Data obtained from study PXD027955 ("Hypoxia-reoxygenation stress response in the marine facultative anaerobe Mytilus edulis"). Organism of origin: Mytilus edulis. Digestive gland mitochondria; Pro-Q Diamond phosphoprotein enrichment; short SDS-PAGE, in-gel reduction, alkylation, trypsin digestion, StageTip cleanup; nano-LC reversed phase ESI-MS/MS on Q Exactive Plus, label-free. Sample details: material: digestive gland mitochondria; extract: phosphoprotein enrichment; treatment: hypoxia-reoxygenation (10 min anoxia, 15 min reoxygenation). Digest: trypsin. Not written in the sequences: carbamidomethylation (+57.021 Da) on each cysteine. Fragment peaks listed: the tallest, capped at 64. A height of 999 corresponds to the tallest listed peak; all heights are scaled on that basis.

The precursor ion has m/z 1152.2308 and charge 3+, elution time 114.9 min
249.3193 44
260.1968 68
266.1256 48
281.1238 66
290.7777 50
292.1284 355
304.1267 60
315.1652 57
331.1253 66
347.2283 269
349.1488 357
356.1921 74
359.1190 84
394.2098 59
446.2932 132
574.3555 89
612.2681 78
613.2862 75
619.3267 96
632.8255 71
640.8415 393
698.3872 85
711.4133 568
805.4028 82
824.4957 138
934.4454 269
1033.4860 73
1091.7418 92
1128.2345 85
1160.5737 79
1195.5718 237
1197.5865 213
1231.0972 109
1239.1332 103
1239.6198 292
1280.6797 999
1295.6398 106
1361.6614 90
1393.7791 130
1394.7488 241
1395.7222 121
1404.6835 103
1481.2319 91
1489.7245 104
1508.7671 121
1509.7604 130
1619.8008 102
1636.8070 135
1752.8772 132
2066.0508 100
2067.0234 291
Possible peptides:
#1 GQYQGLSQDPNSLSNLDQ[Deamidated]DLPNNMIHQVSIK (0.40)
#2 GQYQGLSQDPNSLSN[Deamidated]LDQDLPNNMIHQVSIK (0.35)
#3 GQYQGLSQDPN[Deamidated]SLSNLDQDLPNNMIHQVSIK (0.10)
Localization is not certain.
Precursor neutral mass: 3453.671 Da
Assignments (best match): 260.1968 (y2) | 266.1256 (int. HQ) | 292.1284 (int. QY) | 315.1652 (int. NSL) | 331.1253 (int. SQD) | 347.2283 (y3) | 349.1488 (b3) | 446.2932 (y4) | 574.3555 (y5) | 640.8415 (y11^2) | 711.4133 (y6) | 824.4957 (y7) | 1231.0972 (y22-NH3^2) | 1239.6198 (y22^2) | 1280.6797 (y11) | 1393.7791 (y12) | 1404.6835 (y25^2) | 1481.2319 (y27-NH3^2) | 1489.7245 (y27^2) | 1508.7671 (y13) | 1509.7604 (y13 M+1) | 1619.8008 (y14-H2O) | 1752.8772 (y15) | 2067.0234 (y18)